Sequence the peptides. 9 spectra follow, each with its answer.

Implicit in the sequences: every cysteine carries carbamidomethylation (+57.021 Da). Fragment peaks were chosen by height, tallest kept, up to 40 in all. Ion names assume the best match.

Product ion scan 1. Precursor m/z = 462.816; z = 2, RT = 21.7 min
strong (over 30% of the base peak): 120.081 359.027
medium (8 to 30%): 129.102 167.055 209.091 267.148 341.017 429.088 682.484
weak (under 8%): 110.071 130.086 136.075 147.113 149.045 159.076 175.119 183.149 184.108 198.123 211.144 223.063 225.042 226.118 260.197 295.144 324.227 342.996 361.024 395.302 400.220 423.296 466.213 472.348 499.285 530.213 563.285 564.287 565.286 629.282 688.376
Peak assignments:
- y1-H2O, 129.10
- y1-NH3, 130.09
- y1, 147.11
- b2-NH3, 226.12
- y2, 260.20
- y4, 472.35
- y6, 682.48
Leading candidate: NKPILVIK
Assignment confidence: probable

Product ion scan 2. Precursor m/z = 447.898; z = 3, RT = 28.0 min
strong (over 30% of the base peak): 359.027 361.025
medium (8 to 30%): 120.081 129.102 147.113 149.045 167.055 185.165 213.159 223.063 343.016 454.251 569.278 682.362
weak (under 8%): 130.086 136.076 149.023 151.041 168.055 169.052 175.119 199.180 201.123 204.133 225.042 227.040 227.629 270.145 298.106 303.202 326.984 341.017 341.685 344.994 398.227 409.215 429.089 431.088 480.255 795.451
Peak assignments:
- immonium F, 120.08
- y1, 175.12
- y3, 409.22
- y4, 480.26
Leading candidate: KDDKDFLAFSR
Assignment confidence: probable

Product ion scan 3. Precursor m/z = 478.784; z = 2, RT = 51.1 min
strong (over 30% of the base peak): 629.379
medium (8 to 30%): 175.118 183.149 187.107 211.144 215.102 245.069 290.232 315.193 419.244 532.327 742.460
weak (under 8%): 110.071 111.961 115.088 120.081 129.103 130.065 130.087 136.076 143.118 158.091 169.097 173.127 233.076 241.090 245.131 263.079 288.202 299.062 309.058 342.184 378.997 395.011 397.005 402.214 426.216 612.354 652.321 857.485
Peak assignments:
- y1-NH3, 158.09
- y1, 175.12
- int IP-CO, 183.15
- a2, 187.11
- int IP, 211.14
- b2, 215.10
- int LM, 245.13
- y2, 288.20
- y5++, 315.19
- int PLM, 342.18
- y3-NH3, 402.21
- y3, 419.24
- y4, 532.33
- y5-NH3, 612.35
- y5, 629.38
- y6, 742.46
- y7, 857.49
Leading candidate: VDIPLMLR
Assignment confidence: confident

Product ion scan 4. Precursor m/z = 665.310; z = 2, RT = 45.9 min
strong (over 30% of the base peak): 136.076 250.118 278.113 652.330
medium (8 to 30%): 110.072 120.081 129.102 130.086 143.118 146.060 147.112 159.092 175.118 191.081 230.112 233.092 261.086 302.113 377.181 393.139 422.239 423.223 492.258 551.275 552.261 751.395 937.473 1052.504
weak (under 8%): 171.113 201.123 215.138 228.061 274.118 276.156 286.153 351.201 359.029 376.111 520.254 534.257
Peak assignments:
- immonium F, 120.08
- y1-H2O, 129.10
- y1-NH3, 130.09
- immonium Y, 136.08
- y1, 147.11
- immonium W, 159.09
- int VT, 201.12
- int TQ, 230.11
- a2, 250.12
- b2-NH3, 261.09
- int DW-CO, 274.12
- y2, 276.16
- b2, 278.11
- int WV, 286.15
- int DW, 302.11
- b3-NH3, 376.11
- int TQF, 377.18
- b3, 393.14
- y3, 423.22
- y4-NH3, 534.26
- y4, 551.28
- y5, 652.33
- y6, 751.40
- y7, 937.47
- y8, 1052.50
Leading candidate: NYDWVTQFEK
Assignment confidence: confident

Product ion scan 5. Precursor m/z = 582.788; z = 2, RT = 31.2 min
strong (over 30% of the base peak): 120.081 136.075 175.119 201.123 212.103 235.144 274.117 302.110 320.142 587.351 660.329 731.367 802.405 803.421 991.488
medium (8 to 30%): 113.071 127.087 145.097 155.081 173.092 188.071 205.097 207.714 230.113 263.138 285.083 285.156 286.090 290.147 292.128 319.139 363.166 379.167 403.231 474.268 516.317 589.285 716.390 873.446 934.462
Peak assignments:
- immonium F, 120.08
- y1, 175.12
- b3-H2O, 274.12
- int AAAA, 285.16
- b3, 292.13
- b4, 363.17
- y4, 474.27
- y6, 660.33
- y7, 731.37
- y8, 802.41
- y9, 873.45
Leading candidate: GSFAAAADELGR
Assignment confidence: confident
Probable second peptide in the scan: ATGMSEALLDR, 2+, precursor 582.29. Ions: b2 173.09, b3 230.11, y2 290.15, y3 403.23, y4 516.32, y5 587.35, y6 716.39, y7 803.42, y8 934.46, y9 991.49

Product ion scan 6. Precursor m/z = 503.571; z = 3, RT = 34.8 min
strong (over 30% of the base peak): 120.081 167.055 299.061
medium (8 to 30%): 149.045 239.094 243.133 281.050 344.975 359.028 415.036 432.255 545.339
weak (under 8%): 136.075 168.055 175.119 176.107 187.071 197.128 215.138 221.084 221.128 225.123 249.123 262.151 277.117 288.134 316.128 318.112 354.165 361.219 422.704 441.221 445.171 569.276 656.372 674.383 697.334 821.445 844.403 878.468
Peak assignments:
- immonium F, 120.08
- y1, 175.12
- a2, 221.13
- b2, 249.12
- y6++, 422.70
- y3, 441.22
- y4, 569.28
- y5, 697.33
- y6, 844.40
Leading candidate: FTMGEVFQQHER
Assignment confidence: probable

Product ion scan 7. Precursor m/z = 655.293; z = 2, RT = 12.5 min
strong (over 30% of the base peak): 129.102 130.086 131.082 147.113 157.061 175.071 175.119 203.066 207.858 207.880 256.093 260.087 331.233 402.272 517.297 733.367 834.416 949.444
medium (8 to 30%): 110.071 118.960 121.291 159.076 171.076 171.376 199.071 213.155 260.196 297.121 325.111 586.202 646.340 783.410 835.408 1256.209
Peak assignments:
- y1-H2O, 129.10
- y1-NH3, 130.09
- int GT-CO, 131.08
- y1, 147.11
- int GT, 159.08
- a2, 175.07
- b2, 203.07
- b3, 260.09
- y2, 260.20
- y3, 331.23
- y4, 402.27
- y5, 517.30
- y6, 646.34
- y7, 733.37
- y8, 834.42
- y9, 949.44
Leading candidate: SDGTDTSEDAALK
Assignment confidence: confident

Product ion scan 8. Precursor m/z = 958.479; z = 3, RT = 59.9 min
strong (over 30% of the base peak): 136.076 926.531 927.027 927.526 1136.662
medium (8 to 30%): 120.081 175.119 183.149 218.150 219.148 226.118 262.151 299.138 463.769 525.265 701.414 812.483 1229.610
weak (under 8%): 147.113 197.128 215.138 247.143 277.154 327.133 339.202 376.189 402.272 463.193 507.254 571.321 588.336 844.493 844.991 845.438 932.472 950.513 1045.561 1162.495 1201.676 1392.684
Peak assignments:
- immonium Y, 136.08
- y1, 147.11
- y2, 218.15
- a2, 299.14
- b2, 327.13
- int QPL, 339.20
- y4, 402.27
- int YGNQ, 463.19
- y9++, 463.77
- int PQLAD, 525.27
- y6, 588.34
- y7, 701.41
- y9, 926.53
- y11, 1136.66
- b10, 1162.50
Leading candidate: YYSANLM[Oxidation]M[Oxidation]GVLYGNQPLPQLADIAAK
Assignment confidence: probable

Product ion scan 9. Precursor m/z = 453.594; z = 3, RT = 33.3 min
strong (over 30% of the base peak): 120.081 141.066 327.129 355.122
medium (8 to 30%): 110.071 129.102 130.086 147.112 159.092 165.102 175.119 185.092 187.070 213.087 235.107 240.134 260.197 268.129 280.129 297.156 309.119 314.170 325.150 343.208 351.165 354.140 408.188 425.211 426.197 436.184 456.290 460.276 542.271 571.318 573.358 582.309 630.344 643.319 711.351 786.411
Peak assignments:
- y1-H2O, 129.10
- y1-NH3, 130.09
- y1, 147.11
- y2, 260.20
- int LAE, 314.17
- b3, 343.21
- b4, 456.29
- y4, 460.28
- b5, 571.32
- y5, 573.36
- b7, 786.41
Leading candidate: RSVLDSQLAEIK
Assignment confidence: confident

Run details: The protein sample was treated with trypsin for digestion. Peptides were fragmented with HCD and the spectra were recorded on Q Exactive.